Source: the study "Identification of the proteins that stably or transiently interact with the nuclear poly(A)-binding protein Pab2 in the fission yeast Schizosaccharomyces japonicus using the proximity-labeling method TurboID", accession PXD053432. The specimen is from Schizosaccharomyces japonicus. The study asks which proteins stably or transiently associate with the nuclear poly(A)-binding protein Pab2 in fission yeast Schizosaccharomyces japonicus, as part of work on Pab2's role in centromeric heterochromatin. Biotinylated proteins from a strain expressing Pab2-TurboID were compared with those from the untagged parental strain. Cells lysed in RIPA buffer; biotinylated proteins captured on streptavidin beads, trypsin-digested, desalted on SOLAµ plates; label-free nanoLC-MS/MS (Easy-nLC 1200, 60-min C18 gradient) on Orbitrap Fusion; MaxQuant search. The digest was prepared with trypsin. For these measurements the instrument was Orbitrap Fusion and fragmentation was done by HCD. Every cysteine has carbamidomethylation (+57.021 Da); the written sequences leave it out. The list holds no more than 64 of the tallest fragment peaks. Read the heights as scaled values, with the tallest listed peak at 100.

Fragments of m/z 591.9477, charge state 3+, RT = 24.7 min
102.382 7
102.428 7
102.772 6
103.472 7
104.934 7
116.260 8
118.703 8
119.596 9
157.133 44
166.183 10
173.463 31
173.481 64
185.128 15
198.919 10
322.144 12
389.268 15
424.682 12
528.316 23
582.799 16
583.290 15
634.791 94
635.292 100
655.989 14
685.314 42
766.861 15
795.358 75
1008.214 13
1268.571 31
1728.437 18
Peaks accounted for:
- y11, 1268.57
- y11++, 634.79
- y12++ +T, 685.31
- y14++ +GY, 795.36
- b2 +AL, 185.13
- a2, 157.13
- y11++ iso1, 635.29
Interpretation: ALGYTPEEEHAENVSK (90%)
Mass error: -0.2 ppm | Bond coverage: 3 of 15 | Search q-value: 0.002 | Stretches of unproven order: A1-L2, G3-Y4, P6-K16